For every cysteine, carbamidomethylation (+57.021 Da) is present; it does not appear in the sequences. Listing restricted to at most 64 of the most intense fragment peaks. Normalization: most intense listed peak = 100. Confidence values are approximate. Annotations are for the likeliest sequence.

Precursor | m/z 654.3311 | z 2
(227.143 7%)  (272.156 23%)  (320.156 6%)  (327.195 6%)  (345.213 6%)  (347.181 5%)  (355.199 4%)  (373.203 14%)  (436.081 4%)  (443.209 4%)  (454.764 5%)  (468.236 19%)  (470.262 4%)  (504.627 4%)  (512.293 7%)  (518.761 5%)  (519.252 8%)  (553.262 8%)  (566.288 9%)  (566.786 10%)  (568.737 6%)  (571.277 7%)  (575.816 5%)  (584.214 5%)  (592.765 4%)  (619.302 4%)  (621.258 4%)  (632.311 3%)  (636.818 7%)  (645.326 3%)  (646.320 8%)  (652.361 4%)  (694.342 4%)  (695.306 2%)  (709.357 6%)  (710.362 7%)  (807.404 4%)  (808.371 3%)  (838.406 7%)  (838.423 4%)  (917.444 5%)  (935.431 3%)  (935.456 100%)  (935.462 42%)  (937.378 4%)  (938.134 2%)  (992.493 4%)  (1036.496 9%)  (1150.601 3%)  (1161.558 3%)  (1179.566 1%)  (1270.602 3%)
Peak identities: 935.456 [y9]; 272.156 [b3]; 468.236 [y9^2+]; 373.203 [b4]; 566.786 [y11-NH3^2+]; 566.288 [y11-H2O^2+]; 1036.496 [y10]; 838.406 [y8]; 345.213 [a4]; 709.357 [y7]; 917.444 [y9-H2O]; 518.761 [y10^2+]; 355.199 [b4-H2O]; 470.262 [b5]; 645.326 [precursor-H2O^2+]; 1161.558 [b12]
Putative peptide: SALTPEGPAEHAK, probability 90%
Precursor error: -3.1 ppm
Share of listed intensity explained: 52%
Cleavages seen: 5 of 12
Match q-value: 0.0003
Protein match: Cold shock protein cspD (cspD, A0A0H3C7D5)
Location: 120-132
Order not shown by the fragments: S1-L3, G7-A12

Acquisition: Material from Caulobacter vibrioides NA1000 was analysed. Conditions of this sample: strain: NA1000; medium: PYE. The protease used was trypsin. MS/MS acquired on timsTOF Pro.